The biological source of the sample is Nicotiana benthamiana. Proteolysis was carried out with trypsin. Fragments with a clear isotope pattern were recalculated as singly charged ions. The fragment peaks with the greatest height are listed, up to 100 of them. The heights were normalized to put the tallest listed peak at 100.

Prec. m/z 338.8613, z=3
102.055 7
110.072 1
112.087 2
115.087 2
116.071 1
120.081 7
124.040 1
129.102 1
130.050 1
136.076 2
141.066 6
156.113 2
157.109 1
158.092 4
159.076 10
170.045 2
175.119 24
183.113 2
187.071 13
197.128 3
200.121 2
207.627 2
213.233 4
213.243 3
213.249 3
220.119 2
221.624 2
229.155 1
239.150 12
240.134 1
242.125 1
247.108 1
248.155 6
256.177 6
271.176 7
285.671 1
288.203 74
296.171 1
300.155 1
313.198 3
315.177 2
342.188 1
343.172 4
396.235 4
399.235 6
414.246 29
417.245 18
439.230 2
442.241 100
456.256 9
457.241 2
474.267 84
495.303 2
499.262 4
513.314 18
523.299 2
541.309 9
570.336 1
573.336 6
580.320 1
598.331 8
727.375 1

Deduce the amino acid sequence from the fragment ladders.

The neutral mass is 1013.562 Da for the 3+ precursor at m/z 338.8613.

We read the y series from the C-terminus, starting from water plus a proton (19.018):
y1 175.119: +156.101 = R
y2 288.203: +113.084 = L/I
y3 417.245: +129.042 = E
y4 474.267: +57.022 = G
y5 573.336: +99.069 = V
Taking the last y ion from MH+ leaves 441.23 = a gap, left open

b ladder (N-terminus first), start = proton (1.007):
b2 256.177: +255.170 = possibly R + V
b3 313.198: +57.021 = G
b4 442.241: +129.043 = E
b5 541.309: +99.068 = V
b6 598.331: +57.022 = G
b7 727.375: +129.044 = E
Taking water and the last b ion from MH+ leaves 269.18 = possibly L/I + R

These steps get as far as [255.170 Da]GEVGELR, leaving the gaps open. I and L are not distinguished.

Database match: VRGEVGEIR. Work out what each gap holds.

255.170 Da is VR, whose residues add up to 255.170.
Whole peptide: calculated 1013.562 Da, measured 1013.562.

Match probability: 0.99
Marked peaks: b4 442.241 | y4 474.267 | y2 288.203 | a4 414.246 | y1 175.119 | y3 417.245 | a5 513.314 | GE internal 187.071 | b2-NH3 239.150 | GE-CO internal 159.076 | b5 541.309 | y4-H2O 456.256 | b6 598.331 | immonium E 102.055 | y2-NH3 271.176 | b2-NH3++ 120.081 | y3-H2O 399.235 | b2 256.177 | y5 573.336 | y1-NH3 158.092 | RGE internal 343.172 | b3 313.198 | y3-H2O++ 200.121 | y4-NH3 457.241 | b5-H2O 523.299 | b4++ 221.624 | immonium R-NH3 112.087 | a6 570.336 | b3-NH3 296.171 | b7 727.375 | GEI internal 300.155 | y1-H2O 157.109 | b6-H2O 580.320